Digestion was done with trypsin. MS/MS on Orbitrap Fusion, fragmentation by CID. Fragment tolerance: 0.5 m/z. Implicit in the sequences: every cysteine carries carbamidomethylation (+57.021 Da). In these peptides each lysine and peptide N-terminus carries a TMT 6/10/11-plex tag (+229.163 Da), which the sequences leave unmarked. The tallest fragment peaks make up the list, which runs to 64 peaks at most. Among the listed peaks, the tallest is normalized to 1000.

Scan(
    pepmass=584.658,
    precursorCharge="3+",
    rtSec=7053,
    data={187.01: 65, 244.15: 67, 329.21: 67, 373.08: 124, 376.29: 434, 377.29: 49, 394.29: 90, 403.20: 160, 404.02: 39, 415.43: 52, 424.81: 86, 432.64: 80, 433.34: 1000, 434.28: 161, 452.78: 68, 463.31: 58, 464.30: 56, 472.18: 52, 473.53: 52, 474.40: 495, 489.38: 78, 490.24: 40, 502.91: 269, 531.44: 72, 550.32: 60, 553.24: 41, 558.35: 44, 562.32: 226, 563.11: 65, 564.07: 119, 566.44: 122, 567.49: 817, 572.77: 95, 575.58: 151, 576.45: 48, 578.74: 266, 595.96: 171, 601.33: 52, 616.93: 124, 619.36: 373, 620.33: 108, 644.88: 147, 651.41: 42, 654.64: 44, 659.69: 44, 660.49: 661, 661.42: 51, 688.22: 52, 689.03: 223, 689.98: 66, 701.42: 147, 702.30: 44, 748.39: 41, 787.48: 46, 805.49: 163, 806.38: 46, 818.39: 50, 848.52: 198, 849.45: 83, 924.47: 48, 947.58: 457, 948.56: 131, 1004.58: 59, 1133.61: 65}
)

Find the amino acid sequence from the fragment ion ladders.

With a charge of 3+, the precursor at m/z 584.658 amounts to 1750.952 Da as a neutral molecule.

Reading the y ions from the C-terminus, with water plus a proton (19.018) as the start:
y1 376.29: +357.27 = K(+229.16)
y2 433.34: +57.05 = G
y3 562.32: +128.98 = E
y4 619.36: +57.04 = G
y5 748.39: +129.03 = E
y6 805.49: +57.10 = G
From the last y ion to the intact peptide (MH+): 946.47 = a gap of unknown composition

b ions: N-terminus first, starting mass one proton (1.007):
b1 329.21: +328.20 = V with the terminal +229.16
b(n) 701.42: +372.21 = tentatively W + W
b(n) 848.52: +147.10 = F
b(n) 947.58: +99.06 = V
b(n) 1004.58: +57.00 = G
b(n) 1133.61: +129.03 = E

That gives V(372.21 Da)FVGEGEGK; these steps do not settle the rest.

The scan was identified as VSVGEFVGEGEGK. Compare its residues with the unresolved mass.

372.21 = SVGE (calculated 372.164)
Peptide mass: 1750.951 Da (calculated).

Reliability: 99%
Fragment ions: y2 = 433.34; b9++ = 567.49; b11++ = 660.49; b7++ = 474.40; b7 = 947.58; y1 = 376.29; y4 = 619.36; b8++ = 502.91; p-H2O+++ = 578.74; y3 = 562.32; b12++ = 689.03; b6 = 848.52; b10++ = 595.96; y6 = 805.49; y2 isotope = 434.28; y6++ = 403.20; b5 = 701.42; b7 isotope = 948.56; y4 isotope = 620.33; y6-H2O++ = 394.29; b6++ = 424.81; b6 isotope = 849.45; y7++ = 452.78; b1 = 329.21; b9 = 1133.61; b8 = 1004.58; y4-H2O = 601.33; y1 isotope = 377.29; y6 isotope = 806.38; y6-H2O = 787.48; b5 isotope = 702.30; b9-H2O++ = 558.35; b11-H2O++ = 651.41; y5 = 748.39